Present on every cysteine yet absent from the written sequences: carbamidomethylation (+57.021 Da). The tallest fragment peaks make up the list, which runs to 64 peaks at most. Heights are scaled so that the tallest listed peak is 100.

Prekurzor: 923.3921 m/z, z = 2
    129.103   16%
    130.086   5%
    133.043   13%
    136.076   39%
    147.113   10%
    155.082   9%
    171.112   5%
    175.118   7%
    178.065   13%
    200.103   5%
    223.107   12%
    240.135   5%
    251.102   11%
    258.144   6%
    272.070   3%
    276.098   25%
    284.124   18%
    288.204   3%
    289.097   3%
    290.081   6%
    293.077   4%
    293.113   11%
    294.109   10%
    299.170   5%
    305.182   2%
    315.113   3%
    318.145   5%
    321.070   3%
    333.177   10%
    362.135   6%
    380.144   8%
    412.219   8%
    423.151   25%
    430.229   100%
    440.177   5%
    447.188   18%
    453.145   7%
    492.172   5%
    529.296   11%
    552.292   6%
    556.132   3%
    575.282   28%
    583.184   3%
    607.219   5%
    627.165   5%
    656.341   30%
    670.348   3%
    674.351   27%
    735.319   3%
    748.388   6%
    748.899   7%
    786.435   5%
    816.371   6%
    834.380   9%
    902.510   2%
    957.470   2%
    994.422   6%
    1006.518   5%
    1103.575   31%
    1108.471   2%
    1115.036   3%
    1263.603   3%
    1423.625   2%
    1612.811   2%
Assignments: y1 at 147.113 | y3 at 333.177 | y4 at 430.229 | y5 at 529.296 | y7 at 786.435 | y9 at 1006.518 | y10 at 1103.575 | y10^2 at 552.292 | y11 at 1263.603 | y12 at 1423.625 | b2 at 294.109 | b3 at 423.151 | b4 at 583.184 | y1-H2O at 129.103 | y1-NH3 at 130.086 | y2-H2O at 258.144 | y4-H2O at 412.219 | b2-H2O at 276.098 | int(PG) at 155.082 | int(EC-H2O) at 272.070 | int(PGE) at 284.124 | int(EC) at 290.081 | int(YE) at 293.113 | int(CPG) at 315.113 | int(PGY) at 318.145 | int(CC) at 321.070 | int(PGYE) at 447.188 | int(YEC) at 453.145 | int(PGYEK) at 575.282 | int(PGYEKV) at 674.351 | C(cam) immonium at 133.043 | Y immonium at 136.076
Rank 1: [+43.0058]-SYECCPGYEKVPGEK [99%]
Chemical formula: C78H116N20O28S2
Calculated mass: 1844.7709 Da
Precursor mass error: -0.7 ppm
From protein: Transforming growth factor-beta-induced protein ig-h3 (TGFBI, Q15582)
Residues: 81-95
Taxon: Homo sapiens
Residues the ladder does not order: S1-Y2, G7-Y8, E9-K10, G13-E14

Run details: The sample derives from Homo sapiens. Conditions of this sample: material: lung tissue; clinical group: lung squamous cell carcinoma tumor; method: label-free LC-MS/MS, Q Exactive, basic reversed-phase fractionation; fraction: bRPLC fraction 12. The spectra were recorded with HCD fragmentation.